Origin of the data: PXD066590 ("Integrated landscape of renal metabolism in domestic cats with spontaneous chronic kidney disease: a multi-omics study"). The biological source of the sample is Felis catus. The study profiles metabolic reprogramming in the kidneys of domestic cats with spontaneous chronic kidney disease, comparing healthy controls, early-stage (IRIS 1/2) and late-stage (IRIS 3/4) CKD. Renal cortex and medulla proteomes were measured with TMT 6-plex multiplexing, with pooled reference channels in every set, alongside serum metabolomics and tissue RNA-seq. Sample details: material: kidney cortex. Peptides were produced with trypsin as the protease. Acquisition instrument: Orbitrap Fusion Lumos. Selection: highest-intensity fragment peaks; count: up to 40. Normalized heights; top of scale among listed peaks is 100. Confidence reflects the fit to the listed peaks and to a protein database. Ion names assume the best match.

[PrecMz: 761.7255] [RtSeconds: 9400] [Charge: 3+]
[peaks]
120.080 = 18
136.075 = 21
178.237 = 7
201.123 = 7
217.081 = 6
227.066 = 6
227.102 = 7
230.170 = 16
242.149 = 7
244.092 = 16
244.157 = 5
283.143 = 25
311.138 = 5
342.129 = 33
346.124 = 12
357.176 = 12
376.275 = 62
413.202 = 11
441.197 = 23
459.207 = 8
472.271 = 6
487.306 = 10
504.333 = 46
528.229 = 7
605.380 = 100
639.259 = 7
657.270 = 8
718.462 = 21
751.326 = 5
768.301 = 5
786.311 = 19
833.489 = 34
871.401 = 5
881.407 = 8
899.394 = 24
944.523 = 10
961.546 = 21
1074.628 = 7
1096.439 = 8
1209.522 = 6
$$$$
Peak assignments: immonium F 120.080; immonium Y 136.075; SE internal 217.081; PE internal 227.102; intact tag 230.170; IQ internal 242.149; QD internal 244.092; y2-NH3^2 244.157; a2 283.143; b2 311.138; PED internal 342.129; SEE internal 346.124; IQD internal 357.176; y1 376.275; PEDV internal 441.197; SEEL internal 459.207; y6-H2O^2 472.271; y2-NH3 487.306; y2 504.333; PEDVS internal 528.229; y3 605.380; PEDVSE internal 657.270; y4 718.462; b6 751.326; y5 833.489; y6-NH3 944.523; y6 961.546; y7 1074.628; b9 1096.439; b10 1209.522
Peptide: FYPEDVSEELIQDITQK(+229.16) [99%]
Chemical formula: C100[13C]4H160N21[15N]O35
Calculated mass: 2282.1521 Da
Bond coverage: 10 of 16
Precursor neutral mass: 2282.155 Da